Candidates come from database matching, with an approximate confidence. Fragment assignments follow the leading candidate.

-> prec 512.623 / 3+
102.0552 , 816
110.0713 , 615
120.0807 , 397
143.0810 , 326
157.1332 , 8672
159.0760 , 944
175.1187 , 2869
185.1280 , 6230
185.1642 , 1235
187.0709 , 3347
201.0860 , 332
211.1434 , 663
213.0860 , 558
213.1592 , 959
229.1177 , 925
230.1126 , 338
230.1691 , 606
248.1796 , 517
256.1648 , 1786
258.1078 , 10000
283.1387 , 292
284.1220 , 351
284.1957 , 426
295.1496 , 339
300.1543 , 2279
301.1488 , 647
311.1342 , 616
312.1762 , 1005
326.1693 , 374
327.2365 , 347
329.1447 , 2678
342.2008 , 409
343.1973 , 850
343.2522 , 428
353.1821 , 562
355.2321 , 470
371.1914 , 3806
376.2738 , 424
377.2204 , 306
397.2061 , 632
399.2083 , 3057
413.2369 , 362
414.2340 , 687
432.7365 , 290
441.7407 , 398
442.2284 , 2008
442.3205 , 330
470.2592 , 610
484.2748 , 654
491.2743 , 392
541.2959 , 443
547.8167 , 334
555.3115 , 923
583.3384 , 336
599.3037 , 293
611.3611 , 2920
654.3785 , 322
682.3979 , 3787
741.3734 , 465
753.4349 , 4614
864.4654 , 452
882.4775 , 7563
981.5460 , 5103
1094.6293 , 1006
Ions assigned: 175.1187: y1 +R | 312.1762: y2 +H | 399.2083: y3 +S | 611.3611: y5 +VL | 682.3979: y6 +A | 753.4349: y7 +A | 377.2204: y7 2+ | 882.4775: y8 +E | 441.7407: y8 2+ | 981.5460: y9 +V | 491.2743: y9 2+ | 1094.6293: y10 +L | 547.8167: y10 2+ | 583.3384: y11 2+ +A | 185.1280: b2 +IA | 300.1543: b3 +D | 371.1914: b4 +A | 442.2284: b5 +A | 555.3115: b6 +L | 654.3785: b7 +V | 295.1496: y2-NH3 | 864.4654: y8-H2O | 432.7365: y8-H2O 2+ | 353.1821: b4-H2O | 157.1332: a2 | 343.1973: a4 | 414.2340: a5 | 143.0810: internal AA | 159.0760: internal AD-CO | 185.1642: internal LV-CO | 187.0709: internal AD | 201.0860: internal EA | 213.1592: internal LV | 229.1177: internal VE | 256.1648: internal AAL | 258.1078: internal ADA | 284.1957: internal ALV | 329.1447: internal ADAA | 342.2008: internal LVE | 355.2321: internal AALV | 413.2369: internal ALVE | 102.0552: Imm-E | 110.0713: Imm-H
Best candidate: IADAALVEAAVLSHR (prob. 0.99)
Cleavages seen: 12 of 14; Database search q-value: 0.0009; Taxon: Oceanidesulfovibrio marinus

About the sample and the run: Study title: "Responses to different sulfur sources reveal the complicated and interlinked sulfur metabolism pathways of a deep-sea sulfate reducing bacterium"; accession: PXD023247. The sample under study is from Oceanidesulfovibrio marinus. Conditions of this sample: run type: fraction series; strain: CS1; material: cells. The protein sample was treated with trypsin for digestion. The measurements used Q Exactive Plus as the mass spectrometer and HCD for fragmentation.